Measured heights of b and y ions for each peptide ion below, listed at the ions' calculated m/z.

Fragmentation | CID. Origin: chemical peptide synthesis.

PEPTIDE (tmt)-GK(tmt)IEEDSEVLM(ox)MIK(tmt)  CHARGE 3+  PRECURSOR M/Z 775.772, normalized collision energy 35
(376.276,56)[y1] (443.792,17)[b4 2+] (489.360,44)[y2]
(490.298,11)[y6 2+] (508.313,17)[b5 2+] (565.827,83)[b6 2+]
(609.343,17)[b7 2+] (620.400,50)[y3] (673.864,94)[b8 2+]
(723.398,100)[b9 2+] (757.534,11)[b3] (767.436,56)[y4]
(779.940,33)[b10 2+] (853.458,83)[b11 2+] (880.520,28)[y5]
(918.978,50)[b12 2+] (975.520,33)[b13 2+] (979.588,11)[y6]
(1195.663,17)[y8] (1346.720,6)[b8] (1445.789,6)[b9]

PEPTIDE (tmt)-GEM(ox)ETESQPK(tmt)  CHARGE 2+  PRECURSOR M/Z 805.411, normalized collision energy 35
(287.192,3)[b1] (376.276,10)[y1] (409.234,2)[y5 2+]
(416.234,11)[b2] (459.758,5)[y6 2+] (473.328,100)[y2]
(524.280,8)[y7 2+] (563.270,17)[b3] (601.387,14)[y3]
(688.419,46)[y4] (692.312,13)[b4] (793.360,13)[b5]
(817.462,11)[y5] (918.509,29)[y6] (922.403,38)[b6]
(1009.435,11)[b7] (1047.552,14)[y7] (1137.493,60)[b8]
(1194.587,11)[y8] (1234.546,6)[b9]

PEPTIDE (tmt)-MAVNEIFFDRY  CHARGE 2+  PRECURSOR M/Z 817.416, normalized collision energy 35
(338.182,19)[y2] (361.211,10)[b1] (430.719,1)[y6 2+]
(432.248,11)[b2] (453.209,1)[y3] (495.240,1)[y7 2+]
(531.316,10)[b3] (552.261,1)[y8 2+] (600.278,4)[y4]
(601.796,2)[y9 2+] (637.314,3)[y10 2+] (645.359,8)[b4]
(726.879,100)[b10 2+] (747.346,9)[y5] (774.402,28)[b5]
(860.430,17)[y6] (887.486,19)[b6] (989.473,4)[y7]
(1034.554,16)[b7] (1103.516,12)[y8] (1181.623,5)[b8]
(1202.584,10)[y9] (1273.621,16)[y10] (1296.650,25)[b9]

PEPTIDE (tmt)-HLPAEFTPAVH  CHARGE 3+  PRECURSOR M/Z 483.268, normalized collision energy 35
(156.077,29)[y1] (212.121,3)[y4 2+] (240.660,4)[b2 2+]
(255.145,5)[y2] (262.645,4)[y5 2+] (289.187,10)[b3 2+]
(324.705,33)[b4 2+] (326.182,4)[y3] (336.179,4)[y6 2+]
(367.229,38)[b1] (389.226,100)[b5 2+] (400.701,5)[y7 2+]
(423.235,51)[y4] (436.219,10)[y8 2+] (462.761,53)[b6 2+]
(480.313,2)[b2] (513.284,26)[b7 2+] (524.283,27)[y5]
(541.287,8)[y10 2+] (577.366,7)[b3] (597.329,21)[b9 2+]
(646.864,68)[b10 2+] (648.403,9)[b4] (671.351,32)[y6]
(777.446,10)[b5] (800.394,13)[y7] (871.431,7)[y8]
(924.514,2)[b6] (968.484,2)[y9] (1025.562,2)[b7]

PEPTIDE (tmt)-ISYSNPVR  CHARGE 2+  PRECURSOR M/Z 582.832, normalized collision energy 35
(175.119,18)[y1] (274.187,1)[y2] (343.254,29)[b1]
(371.240,15)[y3] (430.286,13)[b2] (485.283,5)[y4]
(572.315,10)[y5] (593.350,11)[b3] (680.382,14)[b4]
(735.378,15)[y6] (794.425,100)[b5] (822.410,91)[y7]
(891.477,12)[b6] (990.546,62)[b7]

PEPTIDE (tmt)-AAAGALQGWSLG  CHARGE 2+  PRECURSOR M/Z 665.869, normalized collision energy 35
(276.155,20)[y3] (372.244,7)[b2] (519.256,20)[y5]
(571.340,100)[b5] (647.315,33)[y6] (684.424,33)[b6]
(760.399,7)[y7] (812.483,40)[b7] (869.504,40)[b8]
(888.457,13)[y9] (1055.583,67)[b9] (1142.616,13)[b10]

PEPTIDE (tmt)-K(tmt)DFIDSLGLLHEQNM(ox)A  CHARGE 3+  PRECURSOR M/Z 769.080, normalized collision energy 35
(351.133,47)[y3] (373.150,3)[y6 2+] (425.265,11)[b3 2+]
(479.192,3)[y4] (481.807,11)[b4 2+] (539.321,100)[b5 2+]
(582.837,16)[b6 2+] (587.428,3)[b1] (608.234,3)[y5]
(639.379,21)[b7 2+] (667.890,82)[b8 2+] (702.455,16)[b2]
(724.432,76)[b9 2+] (728.859,5)[y13 2+] (745.293,26)[y6]
(780.974,84)[b10 2+] (849.523,58)[b3] (858.377,11)[y7]
(914.024,61)[b12 2+] (971.461,3)[y8] (978.054,42)[b13 2+]
(1028.483,13)[y9] (1035.075,29)[b14 2+] (1077.635,11)[b5]
(1141.567,3)[y10] (1164.667,8)[b6] (1228.599,16)[y11]
(1560.940,5)[b10] (1603.778,3)[y14]

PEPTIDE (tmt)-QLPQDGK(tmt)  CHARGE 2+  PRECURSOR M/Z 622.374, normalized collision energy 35
(358.229,49)[b1] (376.276,5)[y1] (387.221,2)[y5 2+]
(433.297,100)[y2] (443.763,15)[y6 2+] (471.313,55)[b2]
(548.324,8)[y3] (568.366,9)[b3] (676.383,4)[y4]
(696.424,4)[b4] (773.435,85)[y5] (811.451,74)[b5]
(868.473,4)[b6] (886.520,23)[y6]

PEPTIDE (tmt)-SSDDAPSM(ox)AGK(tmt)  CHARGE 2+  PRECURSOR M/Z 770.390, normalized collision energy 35
(433.297,1)[y2] (519.261,6)[b3] (634.288,15)[b4]
(705.325,3)[b5] (738.402,100)[y5] (835.455,2)[y6]
(906.492,8)[y7] (1021.519,3)[y8]

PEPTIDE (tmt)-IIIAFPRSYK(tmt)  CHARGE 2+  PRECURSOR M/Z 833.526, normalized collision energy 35
(343.254,73)[b1] (376.276,37)[y1] (440.266,1)[y5 2+]
(456.338,80)[b2] (513.800,3)[y6 2+] (539.339,12)[y2]
(549.319,4)[y7 2+] (569.422,66)[b3] (605.861,7)[y8 2+]
(626.371,23)[y3] (640.460,78)[b4] (645.892,5)[b9 2+]
(662.403,16)[y9 2+] (782.472,10)[y4] (787.528,59)[b5]
(879.525,56)[y5] (884.581,2)[b6] (1026.593,48)[y6]
(1040.682,8)[b7] (1097.630,98)[y7] (1127.714,5)[b8]
(1210.715,86)[y8] (1290.777,18)[b9] (1323.799,100)[y9]

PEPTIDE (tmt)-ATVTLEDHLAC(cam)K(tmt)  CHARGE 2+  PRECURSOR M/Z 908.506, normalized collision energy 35
(301.207,5)[b1] (376.276,8)[y1] (402.255,12)[b2]
(501.323,15)[b3] (536.306,23)[y2] (548.795,2)[b8 2+]
(602.371,19)[b4] (605.337,1)[b9 2+] (607.344,36)[y3]
(640.856,2)[b10 2+] (658.348,2)[y9 2+] (707.882,1)[y10 2+]
(715.455,14)[b5] (720.428,22)[y4] (758.406,7)[y11 2+]
(844.498,26)[b6] (857.486,100)[y5] (959.525,87)[b7]
(972.513,24)[y6] (1096.584,20)[b8] (1101.556,22)[y7]
(1209.668,15)[b9] (1214.640,14)[y8] (1280.705,13)[b10]
(1315.688,24)[y9] (1414.756,6)[y10] (1440.735,4)[b11]
(1515.804,8)[y11]

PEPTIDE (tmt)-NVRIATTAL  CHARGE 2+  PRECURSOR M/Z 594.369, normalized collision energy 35
(203.139,5)[y2] (344.213,9)[b1] (356.737,2)[b4 2+]
(392.256,8)[b5 2+] (405.234,2)[y4] (443.282,18)[b2]
(476.271,24)[y5] (493.303,59)[b7 2+] (528.822,100)[b8 2+]
(599.383,2)[b3] (712.467,2)[b4] (745.457,6)[y7]
(783.504,7)[b5] (844.525,10)[y8] (884.552,7)[b6]
(985.599,8)[b7] (1056.636,6)[b8]

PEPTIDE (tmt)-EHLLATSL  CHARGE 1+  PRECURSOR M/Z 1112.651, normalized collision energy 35
(359.213,5)[b1] (496.272,26)[b2] (609.356,53)[b3]
(722.440,86)[b4] (754.446,14)[y7] (793.477,100)[b5]
(894.525,44)[b6] (981.557,66)[b7]

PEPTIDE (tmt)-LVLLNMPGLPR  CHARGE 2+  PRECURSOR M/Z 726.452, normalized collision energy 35
(272.172,11)[y2] (343.254,71)[b1] (385.256,3)[y3]
(442.277,75)[y4] (449.252,1)[y8 2+] (505.794,3)[y9 2+]
(539.330,61)[y5] (555.407,61)[b3] (668.491,44)[b4]
(670.370,24)[y6] (782.534,69)[b5] (784.413,63)[y7]
(897.497,71)[y8] (913.574,67)[b6] (1010.582,97)[y9]
(1067.648,17)[b8] (1109.650,100)[y10] (1180.733,27)[b9]
(1277.785,4)[b10]